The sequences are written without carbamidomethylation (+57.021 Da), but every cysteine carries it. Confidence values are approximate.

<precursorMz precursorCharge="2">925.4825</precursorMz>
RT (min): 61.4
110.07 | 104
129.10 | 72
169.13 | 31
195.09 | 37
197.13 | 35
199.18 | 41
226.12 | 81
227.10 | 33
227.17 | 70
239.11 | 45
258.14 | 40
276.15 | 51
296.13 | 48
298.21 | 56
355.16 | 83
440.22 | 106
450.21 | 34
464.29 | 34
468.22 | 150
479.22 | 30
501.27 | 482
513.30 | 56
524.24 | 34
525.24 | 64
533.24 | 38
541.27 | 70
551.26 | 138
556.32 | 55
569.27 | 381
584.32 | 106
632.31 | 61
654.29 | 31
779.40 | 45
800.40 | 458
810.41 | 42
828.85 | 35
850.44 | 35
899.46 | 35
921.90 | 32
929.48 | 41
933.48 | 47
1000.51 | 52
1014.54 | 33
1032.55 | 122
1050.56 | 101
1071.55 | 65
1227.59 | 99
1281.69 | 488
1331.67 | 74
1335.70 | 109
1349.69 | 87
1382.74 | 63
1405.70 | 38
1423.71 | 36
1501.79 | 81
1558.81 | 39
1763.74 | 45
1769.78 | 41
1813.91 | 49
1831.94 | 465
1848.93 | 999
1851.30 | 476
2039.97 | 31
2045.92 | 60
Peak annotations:
ion	m/z
y2 +EK	276.15
y4 +PQ	501.27
y5 +M	632.31
y7 +PA	800.40
y8 +V	899.46
y9 +T	1000.51
y10 +A	1071.55
y12 +PI	1281.69
y13 +T	1382.74
b5	468.22
b6 +T	569.27
b8 +PI	779.40
b9 +A	850.44
b11 +TV	1050.56
b14 +PAM	1349.69
y1-H2O	129.10
y2-H2O	258.14
y14-H2O	1501.79
y15-H2O	1558.81
b5-H2O	450.21
b6-H2O	551.26
b10-H2O	933.48
b11-H2O	1032.55
b14-H2O	1331.67
a5	440.22
a6	541.27
int(VP-CO)	169.13
int(GH)	195.09
int(VP)	197.13
int(PQ)	226.12
int(HT)	239.11
int(GHT)	296.13
int(PQE)	355.16
int(PAMPQE)	654.29
H immonium	110.07
Candidate peptides: {"SSVGHTPIATVPAMPQEK": "90%"}
Calculated monoisotopic mass: 1848.9404 Da
Bonds covered: 9 of 17
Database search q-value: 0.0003
Organism: Mus musculus
Order not shown by the fragments: S1-H5, P7-I8, P12-A13, P15-Q16, E17-K18

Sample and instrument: The sample was obtained from Mus musculus. FACS-sorted cells or tissue homogenised in 6 M guanidine HCl, 80% acetonitrile precipitation, HLB µElution SPE, reduction and alkylation; nano-flow LC-MS/MS on Q Exactive Plus, data-dependent acquisition, PEAKS identification. Protease: none.